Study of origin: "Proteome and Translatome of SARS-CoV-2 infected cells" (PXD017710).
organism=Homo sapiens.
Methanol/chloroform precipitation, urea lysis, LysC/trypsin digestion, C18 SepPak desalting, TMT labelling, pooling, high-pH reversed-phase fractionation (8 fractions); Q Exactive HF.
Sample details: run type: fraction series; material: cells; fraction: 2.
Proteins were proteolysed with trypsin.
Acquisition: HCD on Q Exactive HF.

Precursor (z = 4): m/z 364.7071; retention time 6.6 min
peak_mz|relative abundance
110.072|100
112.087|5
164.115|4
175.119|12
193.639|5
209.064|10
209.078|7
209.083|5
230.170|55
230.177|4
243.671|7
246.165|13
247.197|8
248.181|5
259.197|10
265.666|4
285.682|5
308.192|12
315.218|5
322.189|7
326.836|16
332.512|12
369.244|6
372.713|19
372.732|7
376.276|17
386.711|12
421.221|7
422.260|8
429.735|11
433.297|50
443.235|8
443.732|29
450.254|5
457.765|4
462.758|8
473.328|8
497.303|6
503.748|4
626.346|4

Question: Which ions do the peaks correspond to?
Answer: 376.28 [y1 +K(tmt)] | 433.30 [y2 +G] | 285.68 [y3^2+ +H] | 193.64 [b1^2+ +(tmt)-R] | 322.19 [b3^2+ +QE] | 386.71 [b4^2+ +E] | 443.73 [b5^2+ +N] | 497.30 [b2-17] | 626.35 [b3-17] | 503.75 [b6-17^2+] | 110.07 [imm(H)] | 112.09 [imm(R-17)] | 230.17 [whole tag]

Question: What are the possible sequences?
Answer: (tmt)-RQEENHGK(tmt) (0.99)